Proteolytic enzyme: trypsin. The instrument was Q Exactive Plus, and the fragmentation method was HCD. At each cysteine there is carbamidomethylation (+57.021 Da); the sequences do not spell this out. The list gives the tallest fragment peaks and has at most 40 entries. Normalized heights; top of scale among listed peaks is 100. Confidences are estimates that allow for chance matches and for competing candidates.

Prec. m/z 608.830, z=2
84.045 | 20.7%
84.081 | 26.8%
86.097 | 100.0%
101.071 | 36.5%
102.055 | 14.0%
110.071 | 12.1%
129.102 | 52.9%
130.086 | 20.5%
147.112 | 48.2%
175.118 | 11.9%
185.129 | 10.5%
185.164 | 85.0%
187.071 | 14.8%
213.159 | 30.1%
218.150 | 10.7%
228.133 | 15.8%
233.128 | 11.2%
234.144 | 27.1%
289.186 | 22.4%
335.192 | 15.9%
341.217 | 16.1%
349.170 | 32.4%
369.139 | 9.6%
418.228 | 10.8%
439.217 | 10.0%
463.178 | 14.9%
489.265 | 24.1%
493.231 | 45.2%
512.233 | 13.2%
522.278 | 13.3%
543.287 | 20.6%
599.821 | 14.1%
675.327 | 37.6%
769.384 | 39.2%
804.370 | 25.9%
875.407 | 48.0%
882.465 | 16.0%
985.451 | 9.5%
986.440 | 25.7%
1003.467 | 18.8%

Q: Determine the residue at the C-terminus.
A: K, lysine.

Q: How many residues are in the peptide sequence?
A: A total of 11 residues.

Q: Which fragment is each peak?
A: y1 +K = 147.112; y2 +S = 234.144; y3 +T = 335.192; b5 = 543.287; b7 +PE = 769.384; b8 +L = 882.465; y1-H2O = 129.102; y1-NH3 = 130.086; prec-H2O^2 = 599.821; imm(E-H2O) = 84.045; imm(K-NH3) = 84.081; imm(L/I) = 86.097; imm(E) = 102.055

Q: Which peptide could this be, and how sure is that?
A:
1. RSTPTPELTSK | 0.99
Apparently also in the isolation window: IVQAEGEAEAAK (2+), giving b2 = 213.159; y2 = 218.150; y3 = 289.186; b3 = 341.217; y4 = 418.228; y5 = 489.265; y7 = 675.327; y8 = 804.370; y9 = 875.407; y10 = 1003.467